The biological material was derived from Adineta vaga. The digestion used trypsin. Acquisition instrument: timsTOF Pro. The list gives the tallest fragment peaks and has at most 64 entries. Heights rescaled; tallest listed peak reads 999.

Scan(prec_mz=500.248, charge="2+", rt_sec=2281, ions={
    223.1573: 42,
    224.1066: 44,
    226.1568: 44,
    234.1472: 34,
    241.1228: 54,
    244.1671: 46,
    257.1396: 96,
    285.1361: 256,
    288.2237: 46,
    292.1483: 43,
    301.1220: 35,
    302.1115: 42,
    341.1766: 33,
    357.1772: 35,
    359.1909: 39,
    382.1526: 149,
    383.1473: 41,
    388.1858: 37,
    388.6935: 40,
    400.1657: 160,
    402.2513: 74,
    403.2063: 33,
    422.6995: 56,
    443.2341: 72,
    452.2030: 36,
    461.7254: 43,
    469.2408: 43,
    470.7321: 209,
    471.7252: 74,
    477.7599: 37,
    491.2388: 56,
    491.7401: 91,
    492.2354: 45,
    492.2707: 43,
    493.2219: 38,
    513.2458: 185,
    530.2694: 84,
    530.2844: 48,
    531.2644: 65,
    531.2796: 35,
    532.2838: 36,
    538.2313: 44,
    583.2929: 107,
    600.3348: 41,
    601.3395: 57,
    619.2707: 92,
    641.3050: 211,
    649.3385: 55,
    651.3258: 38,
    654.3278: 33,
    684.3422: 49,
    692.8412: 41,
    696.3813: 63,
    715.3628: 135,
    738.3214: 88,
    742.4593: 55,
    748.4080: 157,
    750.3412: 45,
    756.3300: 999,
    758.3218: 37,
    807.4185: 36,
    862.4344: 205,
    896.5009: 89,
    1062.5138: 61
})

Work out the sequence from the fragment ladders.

The precursor has m/z 500.248 and charge 2+, which gives a neutral mass of 998.481 Da.

y ladder (C-terminus first), start = water + proton (19.018):
y2 244.1671: +225.1493 = a gap consistent with K + P
y3 359.1909: +115.0238 = D
y5 600.3348: +241.1439 = a gap consistent with L/I + Q
y6 715.3628: +115.0280 = D
y7 862.4344: +147.0716 = F
Remaining mass between the last y ion and MH+: 137.05 = H

b series, N-terminal residue first, counted from a proton (1.007):
b2 285.1361: +284.1288 = a gap consistent with F + H
b3 400.1657: +115.0296 = D
b4 513.2458: +113.0801 = L/I
b5 641.3050: +128.0592 = Q
b6 756.3300: +115.0250 = D
End of the b ladder to MH+ - H2O: 225.15 = a gap consistent with K + P

These steps get as far as HFDLQD<gap 225.1493>, leaving the gaps open. L is written for L/I.

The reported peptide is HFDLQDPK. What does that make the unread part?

225.1493 Da is PK, whose residues add up to 225.148.
Its calculated mass is 998.482 Da, and the precursor gives 998.481.

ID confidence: 0.99
Fragment annotation: [(244.1671, "y(2)"), (359.1909, "y(3)"), (600.3348, "y(5)"), (715.3628, "y(6)"), (862.4344, "y(7)"), (285.1361, "b(2)"), (400.1657, "b(3)"), (513.2458, "b(4)"), (641.3050, "b(5)"), (756.3300, "b(6)"), (226.1568, "y(2)-H2O"), (341.1766, "y(3)-H2O"), (469.2408, "y(4)-H2O"), (382.1526, "b(3)-H2O"), (738.3214, "b(6)-H2O"), (257.1396, "a(2)"), (491.2388, "parent-H2O++"), (491.7401, "parent-NH3++"), (357.1772, "int(DLQ)")]